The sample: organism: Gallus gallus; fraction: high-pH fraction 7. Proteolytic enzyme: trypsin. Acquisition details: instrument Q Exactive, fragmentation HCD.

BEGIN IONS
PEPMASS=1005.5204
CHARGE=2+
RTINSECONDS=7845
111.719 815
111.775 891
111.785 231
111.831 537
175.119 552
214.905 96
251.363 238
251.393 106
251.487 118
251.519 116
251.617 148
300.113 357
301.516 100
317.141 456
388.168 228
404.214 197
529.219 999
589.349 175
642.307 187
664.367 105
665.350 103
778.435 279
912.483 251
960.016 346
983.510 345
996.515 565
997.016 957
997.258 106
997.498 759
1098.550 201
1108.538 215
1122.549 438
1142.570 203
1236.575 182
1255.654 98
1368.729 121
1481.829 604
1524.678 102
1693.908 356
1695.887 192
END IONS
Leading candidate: C[Carbamidomethyl]RPDLLITESTYATTIR [90%]
PTMs: carbamidomethylation on C1; Elemental formula: C86H144N24O29S; Share of listed intensity explained: 45%; Bond coverage: 7 of 16; From protein: Integrator complex subunit 11 (INTS11, Q5ZIH0); Residues: 195-211; Protein's organism: Gallus gallus; Neutral mass: 2009.026 Da; Order taken from the database: C1-R2, P3-D4, T8-E9, S10-I16
Peak assignments:
- y1, 175.12
- b2-NH3, 300.11
- b2, 317.14
- b4, 529.22
- b5, 642.31
- y8, 912.48
- parent-H2O 2+, 996.52
- parent-NH3 2+, 997.02
- b9, 1098.55
- y10, 1142.57
- y11, 1255.65
- y12, 1368.73
- y13, 1481.83
- y15, 1693.91